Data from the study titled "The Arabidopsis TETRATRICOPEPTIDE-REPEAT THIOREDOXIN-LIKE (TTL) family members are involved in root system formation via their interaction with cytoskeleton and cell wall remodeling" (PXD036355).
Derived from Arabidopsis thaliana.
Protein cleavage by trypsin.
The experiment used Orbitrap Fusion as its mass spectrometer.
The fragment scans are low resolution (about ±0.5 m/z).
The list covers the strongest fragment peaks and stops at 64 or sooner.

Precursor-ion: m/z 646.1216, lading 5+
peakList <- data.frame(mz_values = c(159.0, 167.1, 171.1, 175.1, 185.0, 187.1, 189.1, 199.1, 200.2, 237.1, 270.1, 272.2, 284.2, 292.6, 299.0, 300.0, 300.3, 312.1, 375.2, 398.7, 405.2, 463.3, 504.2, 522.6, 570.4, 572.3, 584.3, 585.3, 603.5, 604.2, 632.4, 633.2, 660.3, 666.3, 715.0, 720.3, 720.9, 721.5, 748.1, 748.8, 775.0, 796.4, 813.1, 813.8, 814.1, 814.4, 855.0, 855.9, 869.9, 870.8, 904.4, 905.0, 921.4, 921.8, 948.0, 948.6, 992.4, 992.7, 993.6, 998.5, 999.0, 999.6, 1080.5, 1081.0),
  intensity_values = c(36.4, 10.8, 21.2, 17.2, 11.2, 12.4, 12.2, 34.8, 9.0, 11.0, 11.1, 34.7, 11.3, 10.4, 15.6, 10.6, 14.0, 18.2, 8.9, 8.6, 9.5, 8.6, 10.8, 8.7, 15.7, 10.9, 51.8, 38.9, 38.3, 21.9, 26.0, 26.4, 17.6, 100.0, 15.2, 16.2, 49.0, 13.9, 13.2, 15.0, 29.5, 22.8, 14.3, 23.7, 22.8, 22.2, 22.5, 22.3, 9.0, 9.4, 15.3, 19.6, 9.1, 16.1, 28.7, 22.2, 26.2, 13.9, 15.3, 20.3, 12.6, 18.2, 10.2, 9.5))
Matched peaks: 175.1 y1, 272.2 y2, 584.3 y5, 796.4 y7, 398.7 y7++, 855.0 y14++, 904.4 y15++, 603.5 y15+++, 948.0 y16++, 998.5 y17++, 666.3 y17+++, 159.0 b2, 375.2 b4, 504.2 b5-H2O
Peptide: ASTDFVGLNYYTSVFSNH[+57.0215]LEKPDPSKPR - 35%; ASTDFVGLNYYTSVFSNHLEK[+57.0215]PDPSKPR - 30%; ASTDFVGLNYYTSVFSNHLE[+57.0215]KPDPSKPR - 10%
Same sequence; the site is what is uncertain.